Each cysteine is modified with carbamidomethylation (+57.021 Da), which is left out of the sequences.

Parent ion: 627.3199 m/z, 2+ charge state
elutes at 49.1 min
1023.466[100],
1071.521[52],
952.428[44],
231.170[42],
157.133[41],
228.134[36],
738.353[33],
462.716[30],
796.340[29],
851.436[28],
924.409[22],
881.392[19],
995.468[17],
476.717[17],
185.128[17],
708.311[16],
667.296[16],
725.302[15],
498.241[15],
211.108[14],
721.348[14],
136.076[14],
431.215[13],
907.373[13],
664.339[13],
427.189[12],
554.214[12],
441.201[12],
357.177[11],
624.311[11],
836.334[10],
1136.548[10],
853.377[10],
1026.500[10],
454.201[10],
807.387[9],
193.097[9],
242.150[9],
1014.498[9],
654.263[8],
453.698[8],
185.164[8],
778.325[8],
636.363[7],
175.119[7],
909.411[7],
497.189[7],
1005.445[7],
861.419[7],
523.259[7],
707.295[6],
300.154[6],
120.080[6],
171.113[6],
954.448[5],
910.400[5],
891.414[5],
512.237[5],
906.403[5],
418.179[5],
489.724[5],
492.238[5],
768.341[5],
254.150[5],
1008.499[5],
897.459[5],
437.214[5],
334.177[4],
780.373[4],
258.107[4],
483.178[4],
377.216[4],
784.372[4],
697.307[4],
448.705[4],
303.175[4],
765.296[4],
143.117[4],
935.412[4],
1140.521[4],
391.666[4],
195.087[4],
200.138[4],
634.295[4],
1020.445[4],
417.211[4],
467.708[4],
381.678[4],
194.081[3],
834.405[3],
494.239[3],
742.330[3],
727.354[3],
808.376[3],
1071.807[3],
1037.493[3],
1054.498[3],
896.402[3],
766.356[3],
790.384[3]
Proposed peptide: VQELGHGCAALV
Estimated probability: 0.99
Competing matches: none
Intensity explained: 35%
Bonds covered: 9 of 11
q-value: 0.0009
From protein: Talin-1 (TLN1, Q9Y490)
Residues: 1920-1931
Organism: Homo sapiens
Observed mass: 1252.625 Da
Peptide ends: one end was not made by the enzyme
Annotation:
m/z 231.17: y2
m/z 727.35: y7
m/z 784.37: y8
m/z 897.46: y9
m/z 1026.50: y10
m/z 228.13: b2
m/z 357.18: b3
m/z 664.34: b6
m/z 881.39: b8
m/z 441.20: b8^2
m/z 952.43: b9
m/z 476.72: b9^2
m/z 1023.47: b10
m/z 512.24: b10^2
m/z 1136.55: b11
m/z 1008.50: y10-H2O
m/z 211.11: b2-NH3
m/z 467.71: b9-H2O^2
m/z 200.14: a2
m/z 995.47: a10
m/z 300.15: int ELG
m/z 437.21: int ELGH

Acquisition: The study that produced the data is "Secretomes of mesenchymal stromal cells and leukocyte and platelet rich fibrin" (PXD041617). The sample is from Homo sapiens. Conditions of this sample: material: L-PRF conditioned medium; extract: conditioned medium, 3 kDa ultrafiltration. Cleaved with trypsin. Measured on LTQ Orbitrap Elite (HCD).